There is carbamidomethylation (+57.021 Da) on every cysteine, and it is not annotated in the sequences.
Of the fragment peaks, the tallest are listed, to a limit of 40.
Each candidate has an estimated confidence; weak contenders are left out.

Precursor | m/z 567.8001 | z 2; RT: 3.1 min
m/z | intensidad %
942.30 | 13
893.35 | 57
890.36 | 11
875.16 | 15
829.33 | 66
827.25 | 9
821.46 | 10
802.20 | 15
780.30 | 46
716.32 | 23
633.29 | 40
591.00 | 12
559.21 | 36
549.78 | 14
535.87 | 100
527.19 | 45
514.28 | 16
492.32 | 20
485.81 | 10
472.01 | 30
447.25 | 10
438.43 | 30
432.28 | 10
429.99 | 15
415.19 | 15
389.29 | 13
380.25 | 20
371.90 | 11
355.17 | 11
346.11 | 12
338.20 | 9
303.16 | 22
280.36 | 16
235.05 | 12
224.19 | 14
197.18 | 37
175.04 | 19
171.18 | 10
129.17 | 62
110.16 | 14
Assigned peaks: y1 = 175.04 | y2 = 303.16 | y3 = 432.28 | y5 = 633.29 | y6 = 780.30 | y7 = 893.35 | y7^2 = 447.25 | b3 = 355.17 | y3-NH3 = 415.19 | b2-H2O = 224.19 | b3-NH3 = 338.20 | parent-H2O^2 = 559.21
Peptide call: KLLM[Oxidation]NSEQR 99%
Calculated monoisotopic mass: 1133.5863 Da
Explained intensity: 30%
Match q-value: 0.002
Precursor neutral mass: 1133.586 Da
Order not shown by the fragments: K1-L2, N5-S6

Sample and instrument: Digest: trypsin. Data acquired on Orbitrap Fusion Lumos. Fragments were measured at unit resolution, so match them within 0.5 m/z.